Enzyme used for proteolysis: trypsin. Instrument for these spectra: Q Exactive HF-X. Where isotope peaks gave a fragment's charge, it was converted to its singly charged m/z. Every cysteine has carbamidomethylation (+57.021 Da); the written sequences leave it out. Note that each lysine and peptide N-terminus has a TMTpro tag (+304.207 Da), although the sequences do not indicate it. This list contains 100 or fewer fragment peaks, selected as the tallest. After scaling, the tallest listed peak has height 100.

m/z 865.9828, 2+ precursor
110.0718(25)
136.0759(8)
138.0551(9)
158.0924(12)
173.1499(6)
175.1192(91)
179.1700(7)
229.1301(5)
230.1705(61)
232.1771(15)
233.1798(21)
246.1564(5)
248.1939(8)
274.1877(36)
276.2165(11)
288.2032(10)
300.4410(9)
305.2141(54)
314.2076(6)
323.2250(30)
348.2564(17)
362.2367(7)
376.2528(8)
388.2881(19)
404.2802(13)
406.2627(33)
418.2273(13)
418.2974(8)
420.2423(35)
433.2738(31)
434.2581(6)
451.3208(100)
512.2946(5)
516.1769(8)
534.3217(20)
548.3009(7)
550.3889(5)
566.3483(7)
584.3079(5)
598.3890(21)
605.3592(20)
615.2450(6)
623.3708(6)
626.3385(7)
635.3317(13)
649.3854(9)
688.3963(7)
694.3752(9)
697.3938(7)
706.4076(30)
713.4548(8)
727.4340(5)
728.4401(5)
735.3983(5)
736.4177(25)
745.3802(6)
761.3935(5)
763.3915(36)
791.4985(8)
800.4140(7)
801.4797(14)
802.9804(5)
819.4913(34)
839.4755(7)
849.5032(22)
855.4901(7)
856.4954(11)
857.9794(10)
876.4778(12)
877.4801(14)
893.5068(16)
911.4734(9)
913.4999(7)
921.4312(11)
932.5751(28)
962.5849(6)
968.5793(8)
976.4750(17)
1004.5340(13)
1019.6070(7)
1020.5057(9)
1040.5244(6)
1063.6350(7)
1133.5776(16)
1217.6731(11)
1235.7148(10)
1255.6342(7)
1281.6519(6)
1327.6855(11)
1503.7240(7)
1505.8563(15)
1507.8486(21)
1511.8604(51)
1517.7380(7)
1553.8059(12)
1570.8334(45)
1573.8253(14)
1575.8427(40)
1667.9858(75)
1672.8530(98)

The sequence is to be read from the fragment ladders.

The neutral mass calculated from the precursor m/z 865.9828 and charge 2+ is 1729.951 Da.

Beginning at water plus a proton (19.018), read the y ions from the C-terminus:
y1 451.3208: +432.3030 = K(+304.21)
y2 598.3890: +147.0682 = F
y3 727.4340: +129.0450 = E
y4 855.4901: +128.0561 = Q
y5 968.5793: +113.0892 = L/I
MH+ minus the last y ion: 762.38 = an unresolved gap

b series | from N-terminus | start H+ (1.007):
b1 420.2423: +419.2350 = D with the terminal +304.21
b2 548.3009: +128.0586 = Q
b3 635.3317: +87.0308 = S
b4 763.3915: +128.0598 = Q
b5 876.4778: +113.0863 = L/I
b6 1004.5340: +128.0562 = Q
b7 1133.5776: +129.0436 = E
Between the last b ion and the whole peptide (MH+ - H2O): 579.37 = possibly F + K(+304.21)

Spectrum assigned to DQSQIQEFK (calc. 1729.950 Da). Caveat: nothing in these steps tells L from I.

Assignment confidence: 0.99
Peaks accounted for:
- y1, 451.3208
- tag ion, 305.2141
- b4, 763.3915
- b1, 420.2423
- y2, 598.3890
- b7, 1133.5776
- b5 isotope, 877.4801
- b6, 1004.5340
- b3, 635.3317
- b5, 876.4778
- y5, 968.5793
- y4, 855.4901
- b2, 548.3009
- b4-H2O, 745.3802
- a4, 735.3983
- y3, 727.4340